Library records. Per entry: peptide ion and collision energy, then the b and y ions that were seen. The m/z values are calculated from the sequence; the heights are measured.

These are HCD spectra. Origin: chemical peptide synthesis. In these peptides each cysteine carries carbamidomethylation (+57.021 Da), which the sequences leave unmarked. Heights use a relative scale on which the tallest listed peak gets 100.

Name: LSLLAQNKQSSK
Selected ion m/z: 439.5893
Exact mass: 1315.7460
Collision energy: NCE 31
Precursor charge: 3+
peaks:
> 147.113 35 [y1]
> 201.123 60 [b2]
> 234.145 9 [y2]
> 314.207 14 [b3]
> 321.177 14 [y3]
> 410.220 12 [y7++]
> 445.738 75 [y8++]
> 449.235 12 [y4]
> 502.280 81 [y9++]
> 558.822 60 [y10++]
> 577.330 11 [y5]
> 602.338 100 [y11++]
> 691.373 25 [y6]
> 819.432 23 [y7]
> 890.469 44 [y8]
> 1003.553 14 [y9]
$$$$

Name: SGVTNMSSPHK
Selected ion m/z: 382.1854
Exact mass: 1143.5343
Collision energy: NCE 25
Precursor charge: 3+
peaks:
> 145.061 36 [b2]
> 147.113 19 [y1]
> 244.129 12 [b3]
> 278.148 2 [y5++]
> 284.172 19 [y2]
> 343.668 6 [y6++]
> 345.177 8 [b4]
> 381.224 39 [y3]
> 400.690 19 [y7++]
> 451.213 92 [y8++]
> 459.220 16 [b5]
> 468.257 35 [y4]
> 500.748 32 [y9++]
> 529.258 27 [y10++]
> 555.289 100 [y5]
> 590.260 7 [b6]
> 686.329 51 [y6]
> 800.372 37 [y7]
> 861.377 2 [b9]
> 901.420 29 [y8]
$$$$

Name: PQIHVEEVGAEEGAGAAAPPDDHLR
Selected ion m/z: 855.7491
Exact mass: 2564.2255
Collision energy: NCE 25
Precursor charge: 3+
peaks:
> 175.119 4 [y1]
> 226.119 5 [b2]
> 425.214 34 [y7++]
> 460.733 6 [y8++]
> 540.289 4 [y4]
> 560.281 4 [y11++]
> 595.296 5 [b11++]
> 659.817 7 [b12++]
> 688.328 11 [b13++]
> 688.831 7 [y14++]
> 704.373 3 [b6]
> 723.847 8 [b14++]
> 752.357 27 [b15++]
> 752.369 27 [y6]
> 753.353 6 [y15++]
> 787.876 20 [b16++]
> 788.871 6 [y16++]
> 823.394 27 [b17++]
> 833.415 8 [b7]
> 849.421 100 [y7]
> 858.913 12 [b18++]
> 920.458 22 [y8]
> 932.484 5 [b8]
> 991.496 16 [y9]
> 1119.554 12 [y11]
> 1716.819 4 [b18]
$$$$

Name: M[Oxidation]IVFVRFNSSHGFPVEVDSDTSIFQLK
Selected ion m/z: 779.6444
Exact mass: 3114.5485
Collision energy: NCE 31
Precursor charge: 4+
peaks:
> 147.113 45 [y1]
> 260.197 32 [y2]
> 261.127 43 [b2]
> 268.166 19 [y4++]
> 360.195 23 [b3]
> 388.255 29 [y3]
> 513.591 15 [b13+++]
> 535.324 100 [y4]
> 606.332 11 [b5]
> 621.979 12 [b16+++]
> 640.323 28 [y17+++]
> 648.408 47 [y5]
> 667.837 18 [b11++]
> 696.348 46 [b12++]
> 722.354 16 [b19+++]
> 735.440 68 [y6]
> 769.882 68 [b13++]
> 836.488 73 [y7]
> 867.943 53 [b15++]
> 932.464 97 [b16++]
> 951.515 51 [y8]
> 1038.547 52 [y9]
> 1153.573 35 [y10]
$$$$